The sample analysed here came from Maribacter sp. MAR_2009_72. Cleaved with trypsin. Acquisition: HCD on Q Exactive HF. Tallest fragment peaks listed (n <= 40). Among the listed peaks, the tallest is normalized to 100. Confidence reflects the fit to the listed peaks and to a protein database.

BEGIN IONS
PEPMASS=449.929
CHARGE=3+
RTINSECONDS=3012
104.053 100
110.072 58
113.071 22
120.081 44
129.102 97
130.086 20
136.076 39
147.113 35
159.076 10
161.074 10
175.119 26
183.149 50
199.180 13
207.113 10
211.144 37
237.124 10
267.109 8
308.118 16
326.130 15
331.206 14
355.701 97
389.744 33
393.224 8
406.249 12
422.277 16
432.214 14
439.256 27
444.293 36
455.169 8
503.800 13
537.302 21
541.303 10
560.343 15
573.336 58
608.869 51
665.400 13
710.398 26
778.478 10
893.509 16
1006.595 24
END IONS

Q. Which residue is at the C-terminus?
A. Residue: lysine (K).

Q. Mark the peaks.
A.
  147.113 y1 +K
  422.277 y3 +FK
  537.302 y4 +D
  665.400 y5 +K
  778.478 y6 +L
  389.744 y6++
  893.509 y7 +D
  1006.595 y8 +L
  503.800 y8++
  560.343 y9++ +L
  608.869 y10++ +P
  406.249 y10+++
  129.102 y1-H2O
  130.086 y1-NH3
  439.256 internal PLLD
  104.053 immonium M
  120.081 immonium F

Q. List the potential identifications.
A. MPLLDLKDFKK
Conf.: 99%